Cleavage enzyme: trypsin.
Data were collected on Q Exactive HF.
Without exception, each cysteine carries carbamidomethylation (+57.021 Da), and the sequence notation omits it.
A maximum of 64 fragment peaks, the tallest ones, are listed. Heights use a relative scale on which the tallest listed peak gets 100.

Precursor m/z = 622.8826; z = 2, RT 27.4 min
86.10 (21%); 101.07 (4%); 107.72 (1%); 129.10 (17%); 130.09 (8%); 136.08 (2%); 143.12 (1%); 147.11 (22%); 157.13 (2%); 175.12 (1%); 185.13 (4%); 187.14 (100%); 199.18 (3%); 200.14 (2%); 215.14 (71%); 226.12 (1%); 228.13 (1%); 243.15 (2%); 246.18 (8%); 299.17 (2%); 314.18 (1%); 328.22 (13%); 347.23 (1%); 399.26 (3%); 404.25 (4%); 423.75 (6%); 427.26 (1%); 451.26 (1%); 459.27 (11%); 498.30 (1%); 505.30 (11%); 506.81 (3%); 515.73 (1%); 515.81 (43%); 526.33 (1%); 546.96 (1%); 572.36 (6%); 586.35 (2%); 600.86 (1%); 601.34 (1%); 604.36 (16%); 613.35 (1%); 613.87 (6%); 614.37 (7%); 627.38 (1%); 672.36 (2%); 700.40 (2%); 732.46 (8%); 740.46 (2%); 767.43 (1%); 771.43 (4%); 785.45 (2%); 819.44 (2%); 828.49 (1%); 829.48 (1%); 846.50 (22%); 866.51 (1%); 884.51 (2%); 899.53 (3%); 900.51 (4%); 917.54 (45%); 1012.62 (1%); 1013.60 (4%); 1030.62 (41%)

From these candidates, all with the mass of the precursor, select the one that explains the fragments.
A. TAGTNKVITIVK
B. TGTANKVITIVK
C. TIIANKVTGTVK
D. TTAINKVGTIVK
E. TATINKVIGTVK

Selected: C, TIIANKVTGTVK. The number of matched b and y ions is 5 for A, 5 for B, 18 for C, 4 for D and 5 for E.

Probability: 0.99
Annotated peaks: 147.11 = y1 +K | 246.18 = y2 +V | 347.23 = y3 +T | 404.25 = y4 +G | 505.30 = y5 +T | 604.36 = y6 +V | 732.46 = y7 +K | 846.50 = y8 +N | 423.75 = y8++ | 917.54 = y9 +A | 459.27 = y9++ | 1030.62 = y10 +I | 515.81 = y10++ | 572.36 = y11++ +I | 215.14 = b2 +TI | 328.22 = b3 +I | 399.26 = b4 +A | 740.46 = b7 +NKV | 129.10 = y1-H2O | 130.09 = y1-NH3 | 586.35 = y6-H2O | 828.49 = y8-H2O | 829.48 = y8-NH3 | 899.53 = y9-H2O | 900.51 = y9-NH3 | 1012.62 = y10-H2O | 1013.60 = y10-NH3 | 506.81 = y10-H2O++ | 187.14 = a2 | 613.87 = parent-H2O++ | 614.37 = parent-NH3++ | 157.13 = IA-CO internal | 185.13 = IA internal | 243.15 = NK internal | 299.17 = IAN internal | 314.18 = ANK internal | 427.26 = IANK internal | 86.10 = imm. L/I